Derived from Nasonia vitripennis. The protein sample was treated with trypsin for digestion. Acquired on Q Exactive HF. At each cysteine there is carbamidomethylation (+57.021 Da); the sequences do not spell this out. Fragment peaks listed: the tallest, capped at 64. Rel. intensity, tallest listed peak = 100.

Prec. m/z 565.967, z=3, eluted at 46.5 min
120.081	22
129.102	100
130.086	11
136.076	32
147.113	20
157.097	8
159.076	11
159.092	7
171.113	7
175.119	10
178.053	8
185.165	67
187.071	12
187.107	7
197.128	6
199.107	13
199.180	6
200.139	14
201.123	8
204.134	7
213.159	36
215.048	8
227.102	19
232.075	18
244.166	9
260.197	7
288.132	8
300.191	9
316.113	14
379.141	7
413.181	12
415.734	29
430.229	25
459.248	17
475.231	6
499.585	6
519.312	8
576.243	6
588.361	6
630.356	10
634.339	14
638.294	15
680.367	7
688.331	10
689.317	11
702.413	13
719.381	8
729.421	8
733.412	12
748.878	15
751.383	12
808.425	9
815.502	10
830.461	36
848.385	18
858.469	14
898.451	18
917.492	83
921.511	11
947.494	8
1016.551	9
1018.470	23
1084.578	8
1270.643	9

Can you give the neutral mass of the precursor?
1694.879 Da = 3 × (m/z − 1.00728).

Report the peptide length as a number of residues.
Residue count: 14.

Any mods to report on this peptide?
None to report.

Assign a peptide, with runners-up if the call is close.
#1 AKPEWYLQIHPEGK | confident

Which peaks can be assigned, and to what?
m/z 129.102: y1-H2O
m/z 130.086: y1-NH3
m/z 136.076: immonium Y
m/z 147.113: y1
m/z 159.092: immonium W
m/z 187.107: y2-NH3
m/z 200.139: b2
m/z 204.134: y2
m/z 430.229: y4
m/z 499.585: y12³⁺
m/z 680.367: y6
m/z 748.878: y12²⁺
m/z 808.425: y7
m/z 921.511: y8
m/z 1084.578: y9
m/z 1270.643: y10
Looks chimeric with: ACFLYACPK, charge 2, m/z 565.26; its peaks: b2 232.075, y2 244.166, b3 379.141, y4 475.231, y5 638.294, y6 751.383, y7 898.451